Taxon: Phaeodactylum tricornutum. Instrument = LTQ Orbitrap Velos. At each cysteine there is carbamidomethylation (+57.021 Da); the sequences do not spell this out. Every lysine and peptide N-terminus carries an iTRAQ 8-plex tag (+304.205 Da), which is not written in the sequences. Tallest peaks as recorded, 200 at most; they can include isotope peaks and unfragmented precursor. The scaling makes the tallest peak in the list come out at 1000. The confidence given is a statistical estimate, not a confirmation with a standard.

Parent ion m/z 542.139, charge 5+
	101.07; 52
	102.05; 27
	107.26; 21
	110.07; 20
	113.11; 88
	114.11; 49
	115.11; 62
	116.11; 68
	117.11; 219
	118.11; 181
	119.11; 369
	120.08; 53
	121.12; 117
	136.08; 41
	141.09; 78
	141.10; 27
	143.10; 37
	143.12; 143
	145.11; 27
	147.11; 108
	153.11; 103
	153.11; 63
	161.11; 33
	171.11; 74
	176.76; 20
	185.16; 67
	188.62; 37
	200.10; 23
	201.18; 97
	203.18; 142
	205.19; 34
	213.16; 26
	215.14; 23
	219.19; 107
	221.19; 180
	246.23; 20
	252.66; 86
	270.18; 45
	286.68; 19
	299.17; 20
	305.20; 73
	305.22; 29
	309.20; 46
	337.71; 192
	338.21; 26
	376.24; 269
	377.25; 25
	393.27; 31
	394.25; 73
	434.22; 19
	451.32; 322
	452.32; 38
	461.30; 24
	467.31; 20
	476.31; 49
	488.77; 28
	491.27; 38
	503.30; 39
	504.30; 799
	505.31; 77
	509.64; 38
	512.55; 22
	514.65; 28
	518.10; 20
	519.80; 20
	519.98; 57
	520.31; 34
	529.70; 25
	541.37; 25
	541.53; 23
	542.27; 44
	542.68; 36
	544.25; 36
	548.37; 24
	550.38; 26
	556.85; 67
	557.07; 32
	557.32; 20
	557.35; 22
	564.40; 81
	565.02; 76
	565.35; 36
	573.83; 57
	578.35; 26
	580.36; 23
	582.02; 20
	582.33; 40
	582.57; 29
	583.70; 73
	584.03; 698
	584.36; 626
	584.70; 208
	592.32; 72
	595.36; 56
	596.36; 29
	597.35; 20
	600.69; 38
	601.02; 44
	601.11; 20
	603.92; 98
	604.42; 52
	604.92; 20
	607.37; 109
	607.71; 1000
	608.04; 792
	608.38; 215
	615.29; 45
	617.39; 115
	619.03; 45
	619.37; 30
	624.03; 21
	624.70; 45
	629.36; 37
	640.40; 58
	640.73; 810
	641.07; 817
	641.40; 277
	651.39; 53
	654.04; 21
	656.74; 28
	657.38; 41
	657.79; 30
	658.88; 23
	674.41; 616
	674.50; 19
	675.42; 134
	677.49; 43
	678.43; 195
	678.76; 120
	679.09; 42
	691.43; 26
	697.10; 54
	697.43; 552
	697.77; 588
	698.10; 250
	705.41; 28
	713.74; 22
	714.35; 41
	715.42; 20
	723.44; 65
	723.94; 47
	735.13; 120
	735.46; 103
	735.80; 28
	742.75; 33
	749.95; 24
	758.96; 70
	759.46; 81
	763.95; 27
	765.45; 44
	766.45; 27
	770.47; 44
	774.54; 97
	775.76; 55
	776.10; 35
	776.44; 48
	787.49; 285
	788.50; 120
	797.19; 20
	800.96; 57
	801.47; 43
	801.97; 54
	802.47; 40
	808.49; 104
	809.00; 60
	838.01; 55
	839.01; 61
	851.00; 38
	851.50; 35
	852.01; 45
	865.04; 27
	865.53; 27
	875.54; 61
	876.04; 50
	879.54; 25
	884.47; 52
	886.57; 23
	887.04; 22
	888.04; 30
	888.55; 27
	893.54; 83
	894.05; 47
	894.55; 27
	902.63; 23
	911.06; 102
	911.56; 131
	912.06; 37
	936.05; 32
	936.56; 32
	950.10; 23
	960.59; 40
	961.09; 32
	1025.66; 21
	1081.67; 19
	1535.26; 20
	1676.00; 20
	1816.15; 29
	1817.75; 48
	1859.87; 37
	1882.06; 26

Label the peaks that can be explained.
y1 at 451.32 | y2 at 564.40 | y3 at 677.49 | y4 at 774.54 | y5 2+ at 603.92 | y10 3+ at 565.02 | y11 2+ at 875.54 | y11 3+ at 584.03 | y12 2+ at 911.06 | y12 3+ at 607.71 | y13 2+ at 960.59 | y13 3+ at 640.73 | y14 3+ at 678.43 | y15 3+ at 697.43 | y16 3+ at 735.13 | b1 at 376.24 | b2 at 504.30 | b3 at 617.39 | b4 at 674.41 | b5 at 787.49 | b6 at 886.57 | b4-NH3 at 657.38 | b5-NH3 at 770.47 | a2 at 476.31 | int IG-CO at 143.12 | int IG at 171.11 | int IV-CO at 185.16 | int IV at 213.16 | int GIV at 270.18 | int QIG at 299.17 | imm(Q) at 101.07 | intact tag at 305.22 | tag reporter at 113.11 | tag reporter at 114.11 | tag reporter at 115.11 | tag reporter at 116.11 | tag reporter at 117.11 | tag reporter at 118.11 | tag reporter at 119.11 | tag reporter at 121.12 | b1 iso1 at 377.25 | y1 iso1 at 452.32 | b2 iso1 at 505.31 | y10 3+ iso1 at 565.35 | y11 3+ iso1 at 584.36 | y11 3+ iso2 at 584.70 | y5 2+ iso1 at 604.42 | y5 2+ iso2 at 604.92 | y12 3+ iso1 at 608.04 | y12 3+ iso2 at 608.38 | y13 3+ iso1 at 641.07 | y13 3+ iso2 at 641.40 | b4 iso1 at 675.42 | y14 3+ iso1 at 678.76 | y14 3+ iso2 at 679.09 | y15 3+ iso1 at 697.77 | y15 3+ iso2 at 698.10 | y16 3+ iso1 at 735.46 | y16 3+ iso2 at 735.80 | b5 iso1 at 788.50 | y11 2+ iso1 at 876.04 | y12 2+ iso1 at 911.56 | y12 2+ iso2 at 912.06 | y13 2+ iso1 at 961.09

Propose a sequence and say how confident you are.
1. AQIGIVAGGGRTDKPLLK, confident

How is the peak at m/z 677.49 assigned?
m/z 677.49 = y3; the last 3 residues (LLK), charge 1+.

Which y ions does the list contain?
y1, y2, y3, y4, y5, y10, y11, y12, y13, y14, y15 and y16.

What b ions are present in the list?
b1, b2, b3, b4, b5 and b6.